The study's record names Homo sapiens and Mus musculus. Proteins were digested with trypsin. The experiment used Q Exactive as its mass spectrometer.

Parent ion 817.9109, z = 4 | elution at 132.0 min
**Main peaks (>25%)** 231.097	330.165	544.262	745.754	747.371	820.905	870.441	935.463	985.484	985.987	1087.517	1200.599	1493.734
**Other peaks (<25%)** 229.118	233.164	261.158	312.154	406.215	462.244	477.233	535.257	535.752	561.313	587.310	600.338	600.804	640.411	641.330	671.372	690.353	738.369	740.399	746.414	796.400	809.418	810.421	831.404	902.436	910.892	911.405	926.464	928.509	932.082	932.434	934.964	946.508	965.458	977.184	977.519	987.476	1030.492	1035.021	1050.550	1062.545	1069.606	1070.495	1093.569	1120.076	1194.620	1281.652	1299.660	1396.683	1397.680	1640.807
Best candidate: KLTAGEAC(+57.02)AQGLVTEVFPDSTFQKEVWTR
Confidence: 99%
Competing matches: none close
Calculated monoisotopic mass: 3267.6234 Da
Protein's organism: Homo sapiens
Precursor neutral mass: 3267.614 Da
Marked peaks: 229.118 -> int EV, 231.097 -> int TE, 312.154 -> int VTE-H2O, 330.165 -> int VTE, 462.244 -> y3, 477.233 -> int TEVF, 535.257 -> b11-H2O++, 535.752 -> b11-NH3++, 544.262 -> b11++, 561.313 -> y4, 600.338 -> b6, 600.804 -> b12++, 641.330 -> y10++, 671.372 -> b7, 690.353 -> y5, 738.369 -> y12-H2O++, 747.371 -> y12++, 820.905 -> y13++, 831.404 -> b8, 870.441 -> y14++, 902.436 -> b9, 928.509 -> y7-H2O, 934.964 -> y15++, 935.463 -> y15++ isotope, 946.508 -> y7, 985.484 -> y16++, 985.987 -> b19-NH3++, 1030.492 -> b10, 1035.021 -> y17++, 1070.495 -> b11-NH3, 1087.517 -> b11, 1093.569 -> y8, 1120.076 -> y19++, 1194.620 -> y9, 1200.599 -> b12, 1281.652 -> y10, 1299.660 -> b13, 1396.683 -> y11, 1397.680 -> y11 isotope, 1493.734 -> y12, 1640.807 -> y13